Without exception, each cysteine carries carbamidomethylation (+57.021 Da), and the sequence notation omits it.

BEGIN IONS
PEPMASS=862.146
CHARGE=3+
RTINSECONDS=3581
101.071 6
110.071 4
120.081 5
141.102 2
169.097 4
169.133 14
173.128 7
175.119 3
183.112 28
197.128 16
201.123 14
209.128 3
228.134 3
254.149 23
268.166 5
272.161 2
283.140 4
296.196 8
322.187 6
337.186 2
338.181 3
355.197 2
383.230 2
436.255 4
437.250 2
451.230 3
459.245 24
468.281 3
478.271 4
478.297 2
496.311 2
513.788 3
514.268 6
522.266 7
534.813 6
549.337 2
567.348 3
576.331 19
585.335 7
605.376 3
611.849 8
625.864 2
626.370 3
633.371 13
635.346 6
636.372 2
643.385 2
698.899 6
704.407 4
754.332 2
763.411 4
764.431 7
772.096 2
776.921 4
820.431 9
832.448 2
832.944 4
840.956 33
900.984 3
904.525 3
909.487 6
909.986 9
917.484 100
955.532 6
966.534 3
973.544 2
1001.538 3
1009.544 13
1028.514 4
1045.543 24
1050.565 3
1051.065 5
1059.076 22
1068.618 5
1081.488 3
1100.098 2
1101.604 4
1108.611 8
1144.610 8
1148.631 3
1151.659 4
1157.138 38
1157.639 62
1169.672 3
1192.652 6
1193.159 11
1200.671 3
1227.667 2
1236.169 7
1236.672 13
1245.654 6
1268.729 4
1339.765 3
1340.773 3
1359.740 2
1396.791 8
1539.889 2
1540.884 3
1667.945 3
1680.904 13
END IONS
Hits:
1. LSAPVVSIHPPQLTVQPGQLAEFR (very high)
Elemental formula: C118H190N32O33 | Calculated monoisotopic mass: 2583.4173 Da | Share of listed intensity explained: 83% | Protein: Basement membrane-specific heparan sulfate proteoglycan core protein (HSPG2, P98160)
Fragment matches:
- immonium Q, 101.071
- immonium H, 110.071
- immonium F, 120.081
- int. AP-CO, 141.102
- int. AP, 169.097
- int. PV-CO, 169.133
- a2, 173.128
- y1, 175.119
- b2-H2O, 183.112
- int. PV, 197.128
- b2, 201.123
- int. VQ, 228.134
- b3-H2O, 254.149
- int. APV, 268.166
- b3, 272.161
- int. QPG, 283.140
- int. PVV, 296.196
- y2, 322.187
- int. SIH, 338.181
- int. SAPV, 355.197
- int. PVVS, 383.230
- int. PPQL, 436.255
- int. VSIH, 437.250
- y3, 451.230
- y8 2+, 459.245
- b5, 468.281
- int. PVVSI, 496.311
- y9-H2O 2+, 514.268
- y4, 522.266
- b6-H2O, 549.337
- b6, 567.348
- int. PVVSIH, 633.371
- y5, 635.346
- b7-H2O, 636.372
- y6, 763.411
- y7, 820.431
- y15-NH3 2+, 832.448
- y15-NH3 2+ 13C, 832.944
- y15 2+, 840.956
- b9, 904.525
- y16 2+, 909.487
- y16 2+ 13C, 909.986
- y8, 917.484
- b19-H2O 2+, 966.534
- y18 2+, 1009.544
- y9-NH3, 1028.514
- y9, 1045.543
- y19-NH3 2+, 1050.565
- y19-NH3 2+ 13C, 1051.065
- y19 2+, 1059.076
- y20-NH3 2+, 1100.098
- y20 2+, 1108.611
- y10, 1144.610
- y21-NH3 2+, 1148.631
- y21 2+, 1157.138
- y21 2+ 13C, 1157.639
- y22 2+, 1192.652
- y22 2+ 13C, 1193.159
- y23 2+, 1236.169
- y23 2+ 13C, 1236.672
- y11, 1245.654
- b13, 1339.765
- b13 13C, 1340.773
- b15, 1539.889
- b15 13C, 1540.884
- b16, 1667.945
- y15, 1680.904

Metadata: The sample originates from Homo sapiens. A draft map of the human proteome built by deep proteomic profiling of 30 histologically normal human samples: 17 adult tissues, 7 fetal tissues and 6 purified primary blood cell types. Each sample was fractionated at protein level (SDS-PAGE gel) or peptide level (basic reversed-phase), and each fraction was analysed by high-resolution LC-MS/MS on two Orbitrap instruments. Recorded for this sample: clinical group: histologically normal; time: adult; material: kidney; extract: SDS-PAGE gel protein fractionation; method: gel fractionation, LTQ Orbitrap Velos; fraction: 05. Dissociation method: HCD.